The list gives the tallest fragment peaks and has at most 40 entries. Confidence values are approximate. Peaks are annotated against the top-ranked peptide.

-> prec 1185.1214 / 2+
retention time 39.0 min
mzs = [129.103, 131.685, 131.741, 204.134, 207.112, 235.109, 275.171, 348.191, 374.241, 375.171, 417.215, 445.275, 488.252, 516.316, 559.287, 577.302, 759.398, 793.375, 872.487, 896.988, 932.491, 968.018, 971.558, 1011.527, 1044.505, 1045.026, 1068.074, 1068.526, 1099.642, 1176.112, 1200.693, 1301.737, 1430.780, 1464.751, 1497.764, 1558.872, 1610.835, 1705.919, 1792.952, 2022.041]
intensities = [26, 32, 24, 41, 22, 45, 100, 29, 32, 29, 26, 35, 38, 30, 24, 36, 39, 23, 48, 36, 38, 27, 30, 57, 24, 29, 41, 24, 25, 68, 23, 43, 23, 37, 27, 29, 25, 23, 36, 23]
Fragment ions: y3 at 275.171, precursor-H2O 2+ at 1176.112, y20 2+ at 1011.527, y9 at 872.487, b2 at 235.109, y13 at 1301.737, y21 2+ at 1068.074, y2 at 204.134, y8 at 759.398, b5-H2O at 488.252, y18 2+ at 932.491, y17 2+ at 896.988, y17 at 1792.952, b6 at 577.302, y5 at 445.275, y4 at 374.241, y10 at 971.558, y6 at 516.316, y15 at 1558.872, b3 at 348.191, y19 2+ at 968.018, b14 at 1497.764, b4-H2O at 417.215, y1-H2O at 129.103, b15 at 1610.835, y11 at 1099.642, b6-H2O at 559.287, y12 at 1200.693, y16 at 1705.919, y20 at 2022.041, y14 at 1430.780, b8-H2O at 793.375, a2 at 207.112
Best candidate: SFISAASFQETTKVLNEAAVAGK
Certainty: 99%
Calculated mass: 2368.2274 Da | Mass error: +0.3 ppm | Matched intensity: 86% | Bonds covered: 19 of 22 | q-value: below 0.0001 | From protein: DNA-directed RNA polymerase subunit beta' (rpoC, F0RA29) | Location: 1361-1383 | Measured neutral mass: 2368.228 Da | Order not shown by the fragments: S1-F2, N16-E17, G22-K23

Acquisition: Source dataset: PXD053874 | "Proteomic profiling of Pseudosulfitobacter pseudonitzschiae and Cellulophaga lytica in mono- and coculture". Organisms in this study: Cellulophaga lytica and Pseudosulfitobacter pseudonitzschiae. Digestion: trypsin. Tandem mass spectra were obtained on Orbitrap Exploris 480 by means of HCD fragmentation.